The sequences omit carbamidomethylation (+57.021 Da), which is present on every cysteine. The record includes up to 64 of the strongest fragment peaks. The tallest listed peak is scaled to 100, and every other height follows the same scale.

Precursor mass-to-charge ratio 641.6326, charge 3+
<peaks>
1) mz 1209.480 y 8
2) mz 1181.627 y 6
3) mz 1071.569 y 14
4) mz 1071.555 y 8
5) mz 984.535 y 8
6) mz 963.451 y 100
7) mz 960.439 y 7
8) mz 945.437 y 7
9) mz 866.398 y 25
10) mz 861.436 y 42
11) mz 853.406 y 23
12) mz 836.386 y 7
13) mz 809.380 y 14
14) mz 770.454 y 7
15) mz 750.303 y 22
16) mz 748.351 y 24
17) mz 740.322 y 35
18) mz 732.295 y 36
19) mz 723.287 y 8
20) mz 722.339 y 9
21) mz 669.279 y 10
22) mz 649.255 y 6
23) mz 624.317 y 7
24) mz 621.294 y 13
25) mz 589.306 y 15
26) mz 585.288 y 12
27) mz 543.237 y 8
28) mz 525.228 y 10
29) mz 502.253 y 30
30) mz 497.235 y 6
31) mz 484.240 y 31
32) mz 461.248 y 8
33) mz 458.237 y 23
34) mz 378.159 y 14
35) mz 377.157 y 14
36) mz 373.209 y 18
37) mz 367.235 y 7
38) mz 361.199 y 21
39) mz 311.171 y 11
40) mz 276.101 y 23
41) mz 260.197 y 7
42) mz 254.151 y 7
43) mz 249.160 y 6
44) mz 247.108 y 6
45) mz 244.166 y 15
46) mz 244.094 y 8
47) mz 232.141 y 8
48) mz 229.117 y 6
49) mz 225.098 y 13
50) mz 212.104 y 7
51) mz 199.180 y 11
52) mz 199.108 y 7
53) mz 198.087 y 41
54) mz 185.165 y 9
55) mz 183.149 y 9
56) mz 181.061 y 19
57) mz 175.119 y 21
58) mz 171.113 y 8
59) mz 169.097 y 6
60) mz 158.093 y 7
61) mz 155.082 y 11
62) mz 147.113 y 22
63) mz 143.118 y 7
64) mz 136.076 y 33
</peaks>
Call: SHSSSYTPLPGSTYPEGR [99%]
PTMs: none
Molecular formula: C83H123N23O30
Theoretical neutral mass: 1921.8806 Da
Mass error: -2.4 ppm
Interpreted peaks: 175.119 -> y1; 232.141 -> y2; 458.237 -> y4; 621.294 -> y5; 722.339 -> y6; 809.380 -> y7; 866.398 -> y8; 963.451 -> y9; 225.098 -> b2; 649.255 -> b6; 750.303 -> b7; 960.439 -> b9; 158.093 -> y1-17; 945.437 -> y9-18; 732.295 -> b7-18; 136.076 -> Imm-Y

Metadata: Sample origin: Mus musculus. Islets (~100 per mouse) lysed in RIPA, ethanol-precipitated, reduced/alkylated (TCEP/CAA), trypsin digested; nanoLC on 50 cm C18 column, 180 min gradient, Q Exactive Plus, top-10 data-dependent HCD, triplicate injections. Experimental condition: strain: NOD; material: pancreatic islets. Digestion of the proteins employed trypsin. Multiply charged fragments may be listed at their singly charged m/z, since the data were charge-deconvoluted.